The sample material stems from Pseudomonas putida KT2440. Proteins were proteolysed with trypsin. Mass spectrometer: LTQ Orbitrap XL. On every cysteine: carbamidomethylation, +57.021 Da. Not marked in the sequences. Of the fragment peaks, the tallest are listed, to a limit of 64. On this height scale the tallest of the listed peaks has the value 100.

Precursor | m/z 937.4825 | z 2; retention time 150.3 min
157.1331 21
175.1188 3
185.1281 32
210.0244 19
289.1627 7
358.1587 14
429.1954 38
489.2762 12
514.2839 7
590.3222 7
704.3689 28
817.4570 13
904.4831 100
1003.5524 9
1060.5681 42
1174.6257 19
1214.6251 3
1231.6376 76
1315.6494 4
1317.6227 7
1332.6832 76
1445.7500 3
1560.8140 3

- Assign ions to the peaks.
  175.1188 [y1 +R] | 289.1627 [y2 +N] | 489.2762 [y4 +SL] | 590.3222 [y5 +T] | 704.3689 [y6 +N] | 817.4570 [y7 +L] | 904.4831 [y8 +S] | 1003.5524 [y9 +V] | 1060.5681 [y10 +G] | 1174.6257 [y11 +N] | 1231.6376 [y12 +G] | 1332.6832 [y13 +T] | 1445.7500 [y14 +L] | 1560.8140 [y15 +D] | 185.1281 [b2 +AL] | 429.1954 [b4 +ED] | 1214.6251 [y12-NH3] | 1315.6494 [y13-NH3] | 157.1331 [a2] | 358.1587 [int(LED)]

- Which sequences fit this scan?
  ALEDLTGNGVSLNTSLNR
Estimated probability: 0.99

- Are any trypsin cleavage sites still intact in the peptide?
  The peptide contains none.